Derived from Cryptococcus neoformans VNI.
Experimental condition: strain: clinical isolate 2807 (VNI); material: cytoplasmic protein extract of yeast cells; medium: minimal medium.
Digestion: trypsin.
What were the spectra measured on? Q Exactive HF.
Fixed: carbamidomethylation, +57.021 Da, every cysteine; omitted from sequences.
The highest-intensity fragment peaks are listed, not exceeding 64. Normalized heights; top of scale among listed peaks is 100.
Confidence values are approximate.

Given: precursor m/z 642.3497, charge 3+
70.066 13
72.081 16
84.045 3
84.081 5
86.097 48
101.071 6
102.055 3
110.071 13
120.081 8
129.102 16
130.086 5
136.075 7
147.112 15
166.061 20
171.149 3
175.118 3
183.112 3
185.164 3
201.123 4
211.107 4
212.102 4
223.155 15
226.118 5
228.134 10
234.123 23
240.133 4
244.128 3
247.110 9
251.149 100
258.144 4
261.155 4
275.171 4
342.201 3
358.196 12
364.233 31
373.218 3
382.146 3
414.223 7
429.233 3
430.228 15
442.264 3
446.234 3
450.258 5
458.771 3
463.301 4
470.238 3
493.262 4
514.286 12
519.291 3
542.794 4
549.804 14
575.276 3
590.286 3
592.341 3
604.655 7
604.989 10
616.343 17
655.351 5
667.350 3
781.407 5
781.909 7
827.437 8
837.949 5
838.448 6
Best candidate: LHIVEIGHQAPNPPFQK
Posterior probability: 0.99
Mods: none
Precursor mass error: -2.4 ppm
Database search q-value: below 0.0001
Protein's organism: Cryptococcus neoformans
Residues the ladder does not order: I6-H8, P11-N12, P14-F15
Matched peaks: 70.066: imm. P; 72.081: imm. V; 84.045: imm. E-H2O; 84.081: imm. K-NH3; 86.097: imm. L/I; 101.071: imm. Q; 102.055: imm. E; 110.071: imm. H; 120.081: imm. F; 129.102: y1-H2O; 130.086: y1-NH3; 147.112: y1; 212.102: internal PN; 223.155: a2; 251.149: b2; 258.144: y2-NH3; 275.171: y2; 342.201: internal IVE; 364.233: b3; 414.223: y7^2; 450.258: b8^2; 463.301: b4; 470.238: internal PPFQ; 514.286: b9^2; 519.291: y4; 549.804: b10^2; 592.341: b5; 604.655: y16^3; 604.989: y16^3 13C; 616.343: y5; 655.351: b12^2; 667.350: y12^2; 781.407: y14^2; 781.909: y14^2 13C; 827.437: y7; 837.949: y15^2; 838.448: y15^2 13C